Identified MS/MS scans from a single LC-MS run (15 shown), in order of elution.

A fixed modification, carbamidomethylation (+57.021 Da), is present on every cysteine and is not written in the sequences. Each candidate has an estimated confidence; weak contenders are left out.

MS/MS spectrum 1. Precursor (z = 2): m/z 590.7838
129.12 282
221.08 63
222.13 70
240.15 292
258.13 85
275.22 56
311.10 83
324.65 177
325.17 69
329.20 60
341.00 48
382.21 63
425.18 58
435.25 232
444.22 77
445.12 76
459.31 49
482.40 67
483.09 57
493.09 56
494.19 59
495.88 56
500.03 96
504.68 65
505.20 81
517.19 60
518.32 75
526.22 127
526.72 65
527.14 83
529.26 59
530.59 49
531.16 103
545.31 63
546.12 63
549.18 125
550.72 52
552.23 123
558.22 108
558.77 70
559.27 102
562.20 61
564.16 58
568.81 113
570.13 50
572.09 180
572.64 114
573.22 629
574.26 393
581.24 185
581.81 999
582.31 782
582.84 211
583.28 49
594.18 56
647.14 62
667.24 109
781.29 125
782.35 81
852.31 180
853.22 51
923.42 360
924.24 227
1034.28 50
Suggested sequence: EKAANDYNQK
Assignment confidence: 99%
Backbone bonds with an ion: 7 of 9
Stretches of unproven order: Y7-N8, Q9-K10
Peak identities: 275.22 [y2], 552.23 [y4], 667.24 [y5], 781.29 [y6], 852.31 [y7], 923.42 [y8], 526.22 [y9(2+)], 258.13 [b2], 329.20 [b3], 129.12 [y1-18], 240.15 [b2-18], 311.10 [b3-18], 382.21 [b4-18], 581.81 [parent-18(2+)], 782.35 [y6 13C], 853.22 [y7 13C], 924.24 [y8 13C]

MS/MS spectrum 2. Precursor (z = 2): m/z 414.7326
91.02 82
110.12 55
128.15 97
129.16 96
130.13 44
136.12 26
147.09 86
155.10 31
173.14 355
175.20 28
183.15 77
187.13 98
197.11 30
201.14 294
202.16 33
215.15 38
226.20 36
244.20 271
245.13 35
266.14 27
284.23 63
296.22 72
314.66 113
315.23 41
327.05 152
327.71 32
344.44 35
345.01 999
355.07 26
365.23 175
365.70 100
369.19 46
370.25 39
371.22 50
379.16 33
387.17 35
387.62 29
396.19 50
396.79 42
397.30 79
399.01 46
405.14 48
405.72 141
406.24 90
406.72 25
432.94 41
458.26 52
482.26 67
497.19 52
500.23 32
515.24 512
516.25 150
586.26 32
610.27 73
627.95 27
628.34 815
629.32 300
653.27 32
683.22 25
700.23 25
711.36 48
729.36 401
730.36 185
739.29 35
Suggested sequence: VTLGSSHK
Assignment confidence: 99%
Backbone bonds with an ion: 5 of 7
Stretches of unproven order: G4-S6
Peak identities: 147.09 [y1], 284.23 [y2], 515.24 [y5], 628.34 [y6], 314.66 [y6(2+)], 729.36 [y7], 365.23 [y7(2+)], 201.14 [b2], 266.14 [y2-18], 497.19 [y5-18], 610.27 [y6-18], 711.36 [y7-18], 183.15 [b2-18], 296.22 [b3-18], 173.14 [a2], 405.72 [parent-18(2+)], 110.12 [imm. H], 516.25 [y5 13C], 629.32 [y6 13C], 730.36 [y7 13C]

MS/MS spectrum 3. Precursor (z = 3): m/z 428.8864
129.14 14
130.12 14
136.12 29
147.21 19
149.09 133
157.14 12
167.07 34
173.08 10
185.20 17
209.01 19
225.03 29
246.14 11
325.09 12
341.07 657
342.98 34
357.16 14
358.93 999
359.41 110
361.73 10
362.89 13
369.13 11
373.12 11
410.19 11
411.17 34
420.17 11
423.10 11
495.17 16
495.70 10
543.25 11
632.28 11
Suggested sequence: CLIHEGAM(+15.99)PIK
Assignment confidence: 90%
Backbone bonds with an ion: 0 of 10
Stretches of unproven order: C1-K11
Peak identities: 358.93 [a3]

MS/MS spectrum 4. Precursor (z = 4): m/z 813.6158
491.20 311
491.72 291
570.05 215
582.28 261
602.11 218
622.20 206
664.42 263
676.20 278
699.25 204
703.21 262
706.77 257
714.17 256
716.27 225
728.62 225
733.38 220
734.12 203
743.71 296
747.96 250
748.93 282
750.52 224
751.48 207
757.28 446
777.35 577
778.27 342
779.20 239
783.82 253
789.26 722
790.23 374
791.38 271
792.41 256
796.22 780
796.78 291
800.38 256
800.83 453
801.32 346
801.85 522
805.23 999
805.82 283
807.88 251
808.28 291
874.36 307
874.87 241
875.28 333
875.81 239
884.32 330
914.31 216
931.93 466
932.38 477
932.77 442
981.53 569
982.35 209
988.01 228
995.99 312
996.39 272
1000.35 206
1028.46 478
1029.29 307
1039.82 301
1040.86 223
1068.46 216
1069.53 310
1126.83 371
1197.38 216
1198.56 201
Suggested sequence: IPQM(+15.99)ESSPNSSSQDFSTSQESPAVSSHEVR
Assignment confidence: 90%
Backbone bonds with an ion: 12 of 29
Stretches of unproven order: I1-S7, P8-N9, S16-Q19, A23-V24, S25-R30
Peak identities: 714.17 [y6], 884.32 [y8], 981.53 [y9], 1068.46 [y10], 1197.38 [y11], 800.83 [y15(2+)], 874.36 [y16(2+)], 932.38 [y17(2+)], 995.99 [y18(2+)], 664.42 [y18(3+)], 1039.82 [y19(2+)], 789.26 [b7], 1000.35 [b9], 1126.83 [y21(2+) or b21-18(2+)], 790.23 [b7 13C], 1198.56 [y11 13C]

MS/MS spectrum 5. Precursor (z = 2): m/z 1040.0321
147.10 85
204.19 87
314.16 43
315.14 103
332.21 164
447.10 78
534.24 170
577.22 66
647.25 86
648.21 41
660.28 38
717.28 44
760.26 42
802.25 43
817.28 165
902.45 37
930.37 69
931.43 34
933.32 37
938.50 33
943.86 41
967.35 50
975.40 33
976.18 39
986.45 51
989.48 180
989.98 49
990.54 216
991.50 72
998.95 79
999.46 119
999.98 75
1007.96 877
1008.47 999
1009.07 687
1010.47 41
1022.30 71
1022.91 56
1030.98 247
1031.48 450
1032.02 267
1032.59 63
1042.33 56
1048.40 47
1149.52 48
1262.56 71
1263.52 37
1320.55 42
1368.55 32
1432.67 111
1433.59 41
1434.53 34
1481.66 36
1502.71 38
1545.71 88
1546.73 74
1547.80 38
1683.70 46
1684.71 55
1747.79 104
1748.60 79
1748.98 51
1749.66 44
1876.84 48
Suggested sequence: EFSGRPQM(+15.99)VTLGLLSDQGK
Assignment confidence: 99%
Backbone bonds with an ion: 13 of 18
Stretches of unproven order: F2-R5, P6-Q7, M8-V9
Peak identities: 147.10 [y1], 204.19 [y2], 332.21 [y3], 447.10 [y4], 534.24 [y5], 647.25 [y6], 760.26 [y7], 817.28 [y8], 930.37 [y9], 1031.48 [y10], 1502.71 [y14], 975.40 [y18(2+)], 577.22 [b5], 802.25 [b7], 1048.40 [b9], 1149.52 [b10], 1262.56 [b11], 1432.67 [b13], 1545.71 [b14], 1747.79 [b16], 314.16 [y3-18], 315.14 [y3-17], 1030.98 [parent-18(2+)], 648.21 [y6 13C], 1263.52 [b11 13C], 1433.59 [b13 13C], 1546.73 [b14 13C], 1748.60 [b16 13C]

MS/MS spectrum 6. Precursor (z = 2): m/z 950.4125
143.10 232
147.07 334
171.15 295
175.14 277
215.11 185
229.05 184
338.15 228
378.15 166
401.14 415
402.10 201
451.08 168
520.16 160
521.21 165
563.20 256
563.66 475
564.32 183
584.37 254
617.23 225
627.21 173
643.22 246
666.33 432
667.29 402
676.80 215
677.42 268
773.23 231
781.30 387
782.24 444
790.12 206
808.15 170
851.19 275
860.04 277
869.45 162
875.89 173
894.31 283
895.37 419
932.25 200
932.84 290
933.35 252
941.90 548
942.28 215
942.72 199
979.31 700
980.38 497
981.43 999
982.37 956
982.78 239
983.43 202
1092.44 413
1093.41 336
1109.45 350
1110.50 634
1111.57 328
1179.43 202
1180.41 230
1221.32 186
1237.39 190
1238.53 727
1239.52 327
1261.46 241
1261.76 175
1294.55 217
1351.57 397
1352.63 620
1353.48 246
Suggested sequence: LDETM(+15.99)DSIGEDDPFTAK
Assignment confidence: 90%
Backbone bonds with an ion: 7 of 16
Stretches of unproven order: L1-D2, E3-M5, G9-D12, P13-A16
Peak identities: 147.07 [y1], 563.20 [y5], 979.31 [y9], 1092.44 [y10], 1179.43 [y11], 1294.55 [y12], 229.05 [b2], 808.15 [b7], 790.12 [b7-18], 980.38 [y9 13C], 1093.41 [y10 13C]

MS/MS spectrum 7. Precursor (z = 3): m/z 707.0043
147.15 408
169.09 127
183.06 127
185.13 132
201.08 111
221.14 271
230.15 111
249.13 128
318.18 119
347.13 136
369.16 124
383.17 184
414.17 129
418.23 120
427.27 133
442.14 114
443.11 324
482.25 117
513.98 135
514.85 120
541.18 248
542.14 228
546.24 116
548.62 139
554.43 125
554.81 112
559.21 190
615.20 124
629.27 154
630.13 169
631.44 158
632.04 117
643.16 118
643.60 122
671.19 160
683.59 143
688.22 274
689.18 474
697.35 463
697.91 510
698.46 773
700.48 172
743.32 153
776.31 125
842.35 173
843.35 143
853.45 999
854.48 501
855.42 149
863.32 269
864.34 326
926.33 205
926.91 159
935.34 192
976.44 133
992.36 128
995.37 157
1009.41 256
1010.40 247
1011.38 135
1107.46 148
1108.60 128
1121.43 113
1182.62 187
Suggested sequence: APVWNDDTQSYVLNFHGR
Assignment confidence: 90%
Backbone bonds with an ion: 6 of 17
Stretches of unproven order: A1-P2, W4-N5, D6-Y11, L13-F15, H16-R18
Peak identities: 369.16 [y3], 185.13 [y3(2+)], 743.32 [y6], 842.35 [y7], 776.31 [y13(2+)], 926.33 [y15(2+)], 976.44 [y16(2+)], 169.09 [b2], 689.18 [b12(2+)], 630.13 [y5 or b11-18(2+)]

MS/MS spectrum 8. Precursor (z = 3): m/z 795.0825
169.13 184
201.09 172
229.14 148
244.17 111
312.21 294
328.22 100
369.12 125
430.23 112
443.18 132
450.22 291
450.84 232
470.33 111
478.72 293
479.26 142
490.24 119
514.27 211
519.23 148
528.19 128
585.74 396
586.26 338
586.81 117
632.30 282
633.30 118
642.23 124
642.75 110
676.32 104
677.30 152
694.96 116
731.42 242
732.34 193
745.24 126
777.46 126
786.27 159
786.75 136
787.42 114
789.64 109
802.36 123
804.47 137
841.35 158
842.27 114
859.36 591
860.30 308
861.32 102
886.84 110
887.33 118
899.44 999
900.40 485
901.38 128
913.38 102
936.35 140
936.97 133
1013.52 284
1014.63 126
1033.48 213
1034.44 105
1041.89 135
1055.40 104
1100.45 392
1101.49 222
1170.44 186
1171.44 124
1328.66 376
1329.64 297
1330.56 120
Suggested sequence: FLHM(+15.99)LSNPVDLSNPAVISSTPK
Assignment confidence: 99%
Backbone bonds with an ion: 13 of 21
Stretches of unproven order: F1-S6, S18-T20, P21-K22
Peak identities: 244.17 [y2], 519.23 [y5], 632.30 [y6], 731.42 [y7], 802.36 [y8], 899.44 [y9], 450.22 [y9(2+)], 1013.52 [y10], 1100.45 [y11], 1328.66 [y13], 745.24 [b6], 859.36 [b7], 430.23 [b7(2+)], 478.72 [b8(2+)], 1055.40 [b9], 1170.44 [b10], 585.74 [b10(2+)], 642.23 [b11(2+)], 841.35 [b7-18], 528.19 [b9(2+) or b4-17], 633.30 [y6 13C], 860.30 [b7 13C], 900.40 [y9 13C], 1014.63 [y10 13C], 1101.49 [y11 13C], 1171.44 [b10 13C], 1329.64 [y13 13C]

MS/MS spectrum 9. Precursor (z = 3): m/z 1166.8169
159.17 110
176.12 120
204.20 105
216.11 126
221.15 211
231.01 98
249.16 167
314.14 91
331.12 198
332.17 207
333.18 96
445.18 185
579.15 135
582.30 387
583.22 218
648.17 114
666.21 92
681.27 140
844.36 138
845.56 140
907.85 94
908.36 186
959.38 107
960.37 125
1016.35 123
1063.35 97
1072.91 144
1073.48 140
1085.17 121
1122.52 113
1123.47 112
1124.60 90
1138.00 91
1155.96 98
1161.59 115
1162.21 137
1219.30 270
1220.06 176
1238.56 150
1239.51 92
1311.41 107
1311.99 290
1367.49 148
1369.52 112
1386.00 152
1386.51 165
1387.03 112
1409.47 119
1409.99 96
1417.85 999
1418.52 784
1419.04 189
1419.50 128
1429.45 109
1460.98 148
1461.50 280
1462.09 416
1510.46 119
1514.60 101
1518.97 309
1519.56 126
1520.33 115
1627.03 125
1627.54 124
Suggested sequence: FTSQDSPDGQYENSEGGWM(+15.99)EDYDYVHLQGK
Assignment confidence: 99%
Backbone bonds with an ion: 15 of 29
Stretches of unproven order: F1-T2, S3-D5, P7-D8, G9-Q10, Y11-E12, N13-E15, G16-D21, G29-K30
Peak identities: 204.20 [y2], 332.17 [y3], 445.18 [y4], 582.30 [y5], 681.27 [y6], 844.36 [y7], 959.38 [y8], 1122.52 [y9], 907.85 [y15(2+)], 1072.91 [y18(2+)], 1311.41 [y22(2+)], 1460.98 [y25(2+)], 249.16 [b2], 579.15 [b5], 666.21 [b6], 1063.35 [b10], 1409.47 [b24(2+)], 314.14 [y3-18], 231.01 [b2-18], 221.15 [a2], 1518.97 [b26-18(2+) or b26-17(2+)], 159.17 [imm. W]

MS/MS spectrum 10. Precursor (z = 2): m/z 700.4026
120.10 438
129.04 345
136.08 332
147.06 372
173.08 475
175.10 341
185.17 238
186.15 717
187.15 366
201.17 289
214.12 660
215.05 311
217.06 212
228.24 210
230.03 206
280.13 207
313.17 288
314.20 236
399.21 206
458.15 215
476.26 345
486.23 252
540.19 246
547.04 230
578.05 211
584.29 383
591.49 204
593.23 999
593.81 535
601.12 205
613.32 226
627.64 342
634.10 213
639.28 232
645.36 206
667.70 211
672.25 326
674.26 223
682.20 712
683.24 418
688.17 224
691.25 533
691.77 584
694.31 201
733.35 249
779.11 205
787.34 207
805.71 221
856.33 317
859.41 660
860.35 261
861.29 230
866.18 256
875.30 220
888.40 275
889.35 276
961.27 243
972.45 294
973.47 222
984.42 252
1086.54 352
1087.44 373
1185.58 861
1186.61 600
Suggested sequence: IISLSVVPGGCGIK
Assignment confidence: 90%
Competing matches: NVVNLGNLVIESK picked at isotope +1 (confidence 5%)
Backbone bonds with an ion: 5 of 13
Stretches of unproven order: I1-S3, L4-V6, G9-I13
Peak identities (best match): 147.06 [y1], 591.49 [y6], 688.17 [y7], 787.34 [y8], 1086.54 [y11], 613.32 [b6], 129.04 [y1-18], 694.31 [b7-18], 399.21 [a4], 486.23 [a5], 691.77 [parent-18(2+)]

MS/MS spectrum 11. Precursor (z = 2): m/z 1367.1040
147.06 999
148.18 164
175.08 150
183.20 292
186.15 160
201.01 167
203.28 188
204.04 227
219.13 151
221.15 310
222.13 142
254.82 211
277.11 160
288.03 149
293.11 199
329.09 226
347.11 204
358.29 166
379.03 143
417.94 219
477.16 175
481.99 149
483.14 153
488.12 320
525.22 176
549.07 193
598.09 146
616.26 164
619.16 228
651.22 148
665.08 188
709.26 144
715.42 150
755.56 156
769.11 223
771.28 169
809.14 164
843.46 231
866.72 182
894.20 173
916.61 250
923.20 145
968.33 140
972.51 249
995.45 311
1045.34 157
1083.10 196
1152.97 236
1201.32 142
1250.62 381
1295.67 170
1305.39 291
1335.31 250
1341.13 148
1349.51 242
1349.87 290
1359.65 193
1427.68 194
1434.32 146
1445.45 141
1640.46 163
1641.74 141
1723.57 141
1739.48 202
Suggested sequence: M(+15.99)FDLNGDGEVDM(+15.99)EEFEQVQSIIR
Assignment confidence: 90%
Backbone bonds with an ion: 9 of 22
Stretches of unproven order: M1-D7, G8-E9, V10-F15, S20-I21
Peak identities: 175.08 [y1], 288.03 [y2], 488.12 [y4], 616.26 [y5], 715.42 [y6], 843.46 [y7], 972.51 [y8], 809.14 [b7], 995.45 [b9], 1359.65 [y11-18], 277.11 [b2-18], 619.16 [b5-18]

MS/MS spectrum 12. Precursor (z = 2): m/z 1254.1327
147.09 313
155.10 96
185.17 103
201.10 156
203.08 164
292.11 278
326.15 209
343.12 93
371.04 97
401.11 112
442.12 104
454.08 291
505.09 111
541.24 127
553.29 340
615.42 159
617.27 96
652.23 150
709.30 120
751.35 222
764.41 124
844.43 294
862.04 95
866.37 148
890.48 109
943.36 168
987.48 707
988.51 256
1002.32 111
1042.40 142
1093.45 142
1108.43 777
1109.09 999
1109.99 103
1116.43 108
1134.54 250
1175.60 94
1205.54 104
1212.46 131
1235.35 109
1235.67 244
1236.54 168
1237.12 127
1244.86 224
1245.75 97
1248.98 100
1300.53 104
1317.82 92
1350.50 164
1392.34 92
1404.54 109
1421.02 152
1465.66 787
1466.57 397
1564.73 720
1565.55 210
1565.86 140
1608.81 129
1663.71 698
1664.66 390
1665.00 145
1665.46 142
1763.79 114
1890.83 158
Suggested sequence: YQPLDQVVVDDTFPDCTLLLR
Assignment confidence: 99%
Backbone bonds with an ion: 12 of 20
Stretches of unproven order: Y1-Q2, P3-D5, Q6-V7, D15-C16, T17-L18, L19-R21
Peak identities: 401.11 [y3], 615.42 [y5], 890.48 [y7], 987.48 [y8], 1134.54 [y9], 1235.67 [y10], 1350.50 [y11], 1465.66 [y12], 1564.73 [y13], 1663.71 [y14], 1890.83 [y16], 1108.43 [y19(2+)], 292.11 [b2], 617.27 [b5], 844.43 [b7], 943.36 [b8], 1042.40 [b9], 988.51 [y8 13C], 1236.54 [y10 13C], 1466.57 [y12 13C], 1565.55 [y13 13C], 1664.66 [y14 13C]

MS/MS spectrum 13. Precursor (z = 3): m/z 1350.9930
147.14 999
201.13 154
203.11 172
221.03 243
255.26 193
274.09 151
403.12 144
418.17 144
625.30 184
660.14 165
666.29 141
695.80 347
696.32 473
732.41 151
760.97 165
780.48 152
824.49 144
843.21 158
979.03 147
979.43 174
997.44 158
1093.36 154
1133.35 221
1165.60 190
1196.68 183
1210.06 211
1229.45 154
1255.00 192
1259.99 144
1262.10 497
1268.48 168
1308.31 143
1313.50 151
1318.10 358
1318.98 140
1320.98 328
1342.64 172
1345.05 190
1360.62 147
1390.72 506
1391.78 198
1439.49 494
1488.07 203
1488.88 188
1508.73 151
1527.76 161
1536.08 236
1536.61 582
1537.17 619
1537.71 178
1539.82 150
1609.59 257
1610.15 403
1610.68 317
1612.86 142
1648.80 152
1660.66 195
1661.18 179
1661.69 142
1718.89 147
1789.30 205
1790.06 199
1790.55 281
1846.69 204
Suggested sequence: LCSLEETFGCGYLNDSNVACLQEPQSVSILQHLLR
Assignment confidence: 90%
Backbone bonds with an ion: 13 of 34
Stretches of unproven order: S3-L4, F8-Y12, L13-S16, N17-L21, Q22-E23, P24-Q25, S26-V27, S28-L30, Q31-H32, L33-R35
Peak identities: 201.13 [y3(2+)], 666.29 [y5], 979.43 [y8], 1165.60 [y10], 1390.72 [y12], 696.32 [y12(2+)], 824.49 [y14(2+)], 1318.10 [y23(2+)], 1610.15 [y28(2+)], 1660.66 [y29(2+)], 1789.30 [y31(2+)], 1259.99 [y33(3+)], 1313.50 [y34(3+)], 274.09 [b2], 732.41 [b6], 1846.69 [b16], 1537.17 [b27(2+)], 1345.05 [parent-18(3+)], 1391.78 [y12 13C]

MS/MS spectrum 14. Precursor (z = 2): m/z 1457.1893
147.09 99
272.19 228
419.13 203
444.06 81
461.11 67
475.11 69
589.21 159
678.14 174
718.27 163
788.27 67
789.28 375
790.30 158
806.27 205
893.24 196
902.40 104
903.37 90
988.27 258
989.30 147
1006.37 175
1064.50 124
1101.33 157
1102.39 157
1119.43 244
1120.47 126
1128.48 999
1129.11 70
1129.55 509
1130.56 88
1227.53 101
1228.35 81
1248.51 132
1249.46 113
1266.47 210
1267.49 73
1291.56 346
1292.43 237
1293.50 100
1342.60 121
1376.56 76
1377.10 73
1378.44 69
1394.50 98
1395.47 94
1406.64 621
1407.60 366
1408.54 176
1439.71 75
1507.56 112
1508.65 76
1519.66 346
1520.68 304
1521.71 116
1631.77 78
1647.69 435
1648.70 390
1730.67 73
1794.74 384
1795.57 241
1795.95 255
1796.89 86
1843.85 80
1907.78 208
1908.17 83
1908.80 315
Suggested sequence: DTEM(+15.99)GQQSLLFQIDYPEIAEGIM(+15.99)PR
Assignment confidence: 99%
Backbone bonds with an ion: 16 of 24
Stretches of unproven order: D1-Q6, P16-E17, G21-I22, P24-R25
Peak identities: 272.19 [y2], 419.13 [y3], 589.21 [y5], 718.27 [y6], 789.28 [y7], 902.40 [y8], 1128.48 [y10], 1291.56 [y11], 1406.64 [y12], 1519.66 [y13], 1647.69 [y14], 1794.74 [y15], 1907.78 [y16], 678.14 [b6], 806.27 [b7], 893.24 [b8], 1006.37 [b9], 1119.43 [b10], 1266.47 [b11], 1394.50 [b12], 1507.56 [b13], 475.11 [b4-18], 788.27 [b7-18], 988.27 [b9-18], 1101.33 [b10-18], 1102.39 [b10-17], 1248.51 [b11-18], 1376.56 [b12-18], 790.30 [y7 13C], 1120.47 [b10 13C], 1267.49 [b11 13C], 1292.43 [y11 13C], 1395.47 [b12 13C], 1407.60 [y12 13C], 1508.65 [b13 13C], 1520.68 [y13 13C], 1648.70 [y14 13C], 1795.57 [y15 13C]

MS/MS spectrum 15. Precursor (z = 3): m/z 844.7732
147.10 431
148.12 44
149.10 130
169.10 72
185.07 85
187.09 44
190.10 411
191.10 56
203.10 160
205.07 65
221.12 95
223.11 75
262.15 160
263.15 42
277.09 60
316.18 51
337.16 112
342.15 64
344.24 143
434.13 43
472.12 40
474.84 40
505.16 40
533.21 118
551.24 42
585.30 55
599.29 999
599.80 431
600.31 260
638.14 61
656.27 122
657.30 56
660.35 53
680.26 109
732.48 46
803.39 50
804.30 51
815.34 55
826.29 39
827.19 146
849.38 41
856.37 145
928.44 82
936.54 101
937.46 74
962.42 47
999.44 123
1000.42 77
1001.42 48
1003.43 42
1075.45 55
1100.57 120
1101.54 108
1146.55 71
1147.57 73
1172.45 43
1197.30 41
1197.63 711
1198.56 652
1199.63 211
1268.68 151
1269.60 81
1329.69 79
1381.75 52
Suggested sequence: (+42.01)-M(+15.99)FPVFPCTLLAPPFPVLGLDSR
Assignment confidence: 99%
Backbone bonds with an ion: 13 of 21
Stretches of unproven order: P6-L9, P15-V16, L17-D20, S21-R22
Peak identities: 262.15 [y2], 660.35 [y6], 856.37 [y8], 1003.43 [y9], 1100.57 [y10], 1197.63 [y11], 599.29 [y11(2+)], 1268.68 [y12], 1381.75 [y13], 190.10 [b1], 337.16 [b2], 434.13 [b3], 533.21 [b4], 680.26 [b5], 928.44 [b16-18(2+) or b16-17(2+)], 1198.56 [y11 13C], 1269.60 [y12 13C]

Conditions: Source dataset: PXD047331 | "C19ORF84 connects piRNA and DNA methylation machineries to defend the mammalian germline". The sample comes from Mus musculus. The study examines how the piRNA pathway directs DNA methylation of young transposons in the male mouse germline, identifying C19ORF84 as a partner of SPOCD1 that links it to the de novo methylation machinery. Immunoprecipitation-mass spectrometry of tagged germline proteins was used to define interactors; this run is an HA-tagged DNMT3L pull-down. The proteins underwent trypsin digestion. Tandem mass spectra were obtained on Orbitrap Fusion Lumos by means of HCD fragmentation. The fragment scans are low resolution (about ±0.5 m/z).